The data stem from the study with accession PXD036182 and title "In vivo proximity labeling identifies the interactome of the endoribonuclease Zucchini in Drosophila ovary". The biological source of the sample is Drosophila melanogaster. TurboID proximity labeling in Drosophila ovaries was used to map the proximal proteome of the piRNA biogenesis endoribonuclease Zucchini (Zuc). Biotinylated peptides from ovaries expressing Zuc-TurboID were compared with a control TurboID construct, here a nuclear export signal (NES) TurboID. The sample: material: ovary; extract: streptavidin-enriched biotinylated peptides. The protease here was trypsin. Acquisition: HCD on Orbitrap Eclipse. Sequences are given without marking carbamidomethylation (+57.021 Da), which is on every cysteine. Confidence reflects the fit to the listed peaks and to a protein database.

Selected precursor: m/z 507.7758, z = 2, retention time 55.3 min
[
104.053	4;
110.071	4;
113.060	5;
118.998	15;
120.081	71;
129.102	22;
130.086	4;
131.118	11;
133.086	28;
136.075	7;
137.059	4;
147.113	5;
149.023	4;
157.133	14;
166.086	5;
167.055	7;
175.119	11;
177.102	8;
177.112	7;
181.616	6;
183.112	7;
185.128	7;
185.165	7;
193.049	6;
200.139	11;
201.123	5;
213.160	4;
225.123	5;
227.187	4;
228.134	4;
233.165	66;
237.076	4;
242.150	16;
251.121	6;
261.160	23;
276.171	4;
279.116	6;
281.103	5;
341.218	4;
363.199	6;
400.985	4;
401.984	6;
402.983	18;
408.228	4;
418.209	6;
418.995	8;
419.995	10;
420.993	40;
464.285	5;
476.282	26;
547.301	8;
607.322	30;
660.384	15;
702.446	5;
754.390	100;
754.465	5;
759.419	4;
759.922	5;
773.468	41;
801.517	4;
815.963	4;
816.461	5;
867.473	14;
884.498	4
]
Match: FLFMLSTR [0.99]
Modified residues: none; Theoretical neutral mass: 1013.5368 Da; Mass error: +0.2 ppm; Share of listed intensity explained: 47%; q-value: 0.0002; From protein: Chromatin-remodeling complex ATPase chain Iswi (Iswi, Q24368); Residues: 501-508; Stretches of unproven order: S6-T7
Assigned peaks:
104.053 imm(M)
120.081 imm(F)
175.119 y(1)
183.112 int(LS-H2O)
201.123 int(LS)
233.165 a(2)
251.121 int(FM-CO)
261.160 b(2)
279.116 int(FM)
363.199 y(3)
408.228 b(3)
476.282 y(4)
607.322 y(5)
754.390 y(6)
867.473 y(7)